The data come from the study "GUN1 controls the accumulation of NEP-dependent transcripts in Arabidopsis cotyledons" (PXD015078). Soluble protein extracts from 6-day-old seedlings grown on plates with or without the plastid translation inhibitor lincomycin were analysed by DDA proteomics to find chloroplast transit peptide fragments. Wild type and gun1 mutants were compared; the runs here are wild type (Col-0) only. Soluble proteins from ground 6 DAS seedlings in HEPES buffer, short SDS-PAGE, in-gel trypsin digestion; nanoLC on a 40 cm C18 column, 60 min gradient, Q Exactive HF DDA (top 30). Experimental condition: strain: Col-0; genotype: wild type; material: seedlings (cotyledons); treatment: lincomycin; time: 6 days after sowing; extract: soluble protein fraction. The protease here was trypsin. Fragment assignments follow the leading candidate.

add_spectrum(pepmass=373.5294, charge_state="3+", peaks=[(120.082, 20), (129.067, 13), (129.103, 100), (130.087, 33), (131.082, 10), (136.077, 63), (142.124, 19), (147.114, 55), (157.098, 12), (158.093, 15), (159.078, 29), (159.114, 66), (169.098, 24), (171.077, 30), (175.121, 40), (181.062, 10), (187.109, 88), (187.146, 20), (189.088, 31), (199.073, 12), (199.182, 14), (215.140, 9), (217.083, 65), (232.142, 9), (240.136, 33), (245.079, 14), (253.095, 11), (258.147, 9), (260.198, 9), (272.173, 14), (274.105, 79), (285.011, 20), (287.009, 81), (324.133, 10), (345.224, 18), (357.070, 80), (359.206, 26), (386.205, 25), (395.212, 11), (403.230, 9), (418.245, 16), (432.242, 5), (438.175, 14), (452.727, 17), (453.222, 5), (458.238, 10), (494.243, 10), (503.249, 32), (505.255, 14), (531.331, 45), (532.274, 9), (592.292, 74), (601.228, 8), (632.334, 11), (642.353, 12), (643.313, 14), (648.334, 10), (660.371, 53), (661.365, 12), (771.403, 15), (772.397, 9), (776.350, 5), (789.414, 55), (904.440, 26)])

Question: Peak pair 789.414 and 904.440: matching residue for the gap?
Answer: For a gap of 115.026, the match is aspartate (D), with residue mass 115.027.

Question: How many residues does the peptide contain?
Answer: It contains 9 residues.

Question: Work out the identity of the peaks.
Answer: 147.11 [y(1)+ +K], 418.25 [y(3)+ +RD], 531.33 [y(4)+ +L], 660.37 [y(5)+ +E], 789.41 [y(6)+ +E], 395.21 [y(6)++], 904.44 [y(7)+ +D], 452.73 [y(7)++], 503.25 [y(8)++ +T], 215.14 [b(2)+ +IT], 129.10 [y(1)-H2O+], 130.09 [y(1)-NH3+], 642.35 [y(5)-H2O+], 771.40 [y(6)-H2O+], 772.40 [y(6)-NH3+], 386.21 [y(6)-H2O++], 494.24 [y(8)-H2O++], 187.15 [a(2)+]

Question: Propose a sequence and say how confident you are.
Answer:
1. ITDEELRDK - 99%